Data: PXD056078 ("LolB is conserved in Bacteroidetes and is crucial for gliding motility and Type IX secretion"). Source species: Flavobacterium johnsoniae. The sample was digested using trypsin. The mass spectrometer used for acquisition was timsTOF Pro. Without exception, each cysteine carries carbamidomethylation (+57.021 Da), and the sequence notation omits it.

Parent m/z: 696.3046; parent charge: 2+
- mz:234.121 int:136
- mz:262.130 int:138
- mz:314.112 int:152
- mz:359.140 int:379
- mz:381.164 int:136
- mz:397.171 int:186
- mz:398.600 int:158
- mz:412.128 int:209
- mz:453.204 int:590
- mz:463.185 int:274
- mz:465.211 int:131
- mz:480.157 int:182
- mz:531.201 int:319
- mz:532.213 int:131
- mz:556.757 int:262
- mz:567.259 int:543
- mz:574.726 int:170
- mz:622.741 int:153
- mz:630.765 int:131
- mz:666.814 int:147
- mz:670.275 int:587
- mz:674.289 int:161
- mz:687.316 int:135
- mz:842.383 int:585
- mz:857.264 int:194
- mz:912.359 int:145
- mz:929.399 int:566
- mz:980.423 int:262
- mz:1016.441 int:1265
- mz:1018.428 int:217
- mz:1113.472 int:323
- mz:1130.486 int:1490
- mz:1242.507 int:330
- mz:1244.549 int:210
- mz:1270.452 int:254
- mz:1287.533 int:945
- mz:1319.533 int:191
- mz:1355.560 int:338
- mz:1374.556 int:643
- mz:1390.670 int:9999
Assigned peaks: y3+ = 453.204; y4+ = 567.259; y6+ = 842.383; y7+ = 929.399; y7++ = 465.211; y8+ = 1016.441; y9+ = 1130.486; b4+ = 463.185; y9-NH3+ = 1113.472; y10-NH3++ = 630.765; b3-NH3+ = 359.140; b5-H2O+ = 532.213; a2+ = 234.121
Putative peptide: NFNSSFQNYDR
Match confidence: 0.99
Also possible: n/a
Mods: none
Chemical formula: C60H82N18O21
Theoretical neutral mass: 1390.5902 Da
Share of listed intensity explained: 28%
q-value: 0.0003
Protein's organism: Flavobacterium johnsoniae
Neutral mass: 1390.595 Da
Order taken from the database: N1-F2, F6-Q7, Y9-R11